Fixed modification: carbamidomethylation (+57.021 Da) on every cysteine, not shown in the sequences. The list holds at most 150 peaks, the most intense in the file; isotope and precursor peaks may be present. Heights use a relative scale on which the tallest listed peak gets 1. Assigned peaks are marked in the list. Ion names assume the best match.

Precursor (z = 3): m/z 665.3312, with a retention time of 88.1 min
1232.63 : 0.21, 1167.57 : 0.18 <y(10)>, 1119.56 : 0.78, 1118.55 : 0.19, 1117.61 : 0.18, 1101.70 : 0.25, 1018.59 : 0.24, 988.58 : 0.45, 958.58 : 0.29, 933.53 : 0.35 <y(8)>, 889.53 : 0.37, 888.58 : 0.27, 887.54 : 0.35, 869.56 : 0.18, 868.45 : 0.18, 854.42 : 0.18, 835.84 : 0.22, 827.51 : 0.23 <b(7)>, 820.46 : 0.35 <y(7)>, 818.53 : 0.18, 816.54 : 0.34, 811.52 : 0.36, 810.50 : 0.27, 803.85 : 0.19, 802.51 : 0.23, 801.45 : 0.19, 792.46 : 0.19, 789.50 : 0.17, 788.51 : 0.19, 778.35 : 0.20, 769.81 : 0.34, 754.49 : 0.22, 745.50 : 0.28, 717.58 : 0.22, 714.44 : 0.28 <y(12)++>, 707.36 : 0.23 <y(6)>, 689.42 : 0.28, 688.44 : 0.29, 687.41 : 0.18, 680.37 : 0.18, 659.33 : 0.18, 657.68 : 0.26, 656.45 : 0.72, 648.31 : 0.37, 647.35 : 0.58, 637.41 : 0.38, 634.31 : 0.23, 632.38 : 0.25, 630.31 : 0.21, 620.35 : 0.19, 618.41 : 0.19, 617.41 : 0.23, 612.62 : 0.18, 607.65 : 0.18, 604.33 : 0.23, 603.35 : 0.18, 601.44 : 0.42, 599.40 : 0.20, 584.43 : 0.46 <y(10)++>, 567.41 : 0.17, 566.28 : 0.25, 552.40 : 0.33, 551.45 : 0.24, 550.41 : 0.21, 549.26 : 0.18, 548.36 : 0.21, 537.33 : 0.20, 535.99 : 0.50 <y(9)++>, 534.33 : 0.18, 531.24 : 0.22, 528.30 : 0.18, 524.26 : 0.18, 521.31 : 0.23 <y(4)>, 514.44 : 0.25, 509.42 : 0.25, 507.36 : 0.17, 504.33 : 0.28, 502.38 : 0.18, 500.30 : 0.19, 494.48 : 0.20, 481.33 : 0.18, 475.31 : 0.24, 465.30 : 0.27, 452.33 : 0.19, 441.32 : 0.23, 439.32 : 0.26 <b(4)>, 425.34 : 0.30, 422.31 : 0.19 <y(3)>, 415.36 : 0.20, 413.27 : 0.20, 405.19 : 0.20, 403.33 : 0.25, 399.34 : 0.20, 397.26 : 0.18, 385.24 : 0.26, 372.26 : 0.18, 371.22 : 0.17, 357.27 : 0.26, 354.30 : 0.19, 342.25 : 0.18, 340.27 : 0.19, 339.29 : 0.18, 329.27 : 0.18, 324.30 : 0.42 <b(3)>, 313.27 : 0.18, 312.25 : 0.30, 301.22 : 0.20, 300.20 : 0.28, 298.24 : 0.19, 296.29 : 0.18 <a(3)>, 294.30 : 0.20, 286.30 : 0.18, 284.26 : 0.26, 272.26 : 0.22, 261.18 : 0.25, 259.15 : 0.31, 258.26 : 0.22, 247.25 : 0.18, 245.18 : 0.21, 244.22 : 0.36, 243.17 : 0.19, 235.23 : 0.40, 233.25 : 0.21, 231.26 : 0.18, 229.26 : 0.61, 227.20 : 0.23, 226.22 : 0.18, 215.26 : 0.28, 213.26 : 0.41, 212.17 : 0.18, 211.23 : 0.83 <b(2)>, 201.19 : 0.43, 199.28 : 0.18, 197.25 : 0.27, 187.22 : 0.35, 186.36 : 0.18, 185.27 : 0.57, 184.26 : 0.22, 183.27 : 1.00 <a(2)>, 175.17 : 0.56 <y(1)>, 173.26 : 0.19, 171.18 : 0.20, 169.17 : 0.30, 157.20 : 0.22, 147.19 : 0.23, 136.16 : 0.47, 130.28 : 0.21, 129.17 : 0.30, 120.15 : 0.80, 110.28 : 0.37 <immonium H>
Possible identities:
1) (pyro)-QVLDQLM(ox)PHLLADVCSR (99%)
Mods: cyclisation to pyroglutamate on the N-terminus and oxidation on M7 | Calculated monoisotopic mass: 1992.9761 Da | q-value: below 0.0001 | Stretches of unproven order: Q1-V2, L6-M7, A12-D13, C15-S16

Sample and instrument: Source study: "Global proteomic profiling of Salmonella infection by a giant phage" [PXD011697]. Proteins were cut into peptides with trypsin. These spectra were measured on Orbitrap Fusion Lumos. Fragment masses are of low resolution, good to about 0.5 m/z.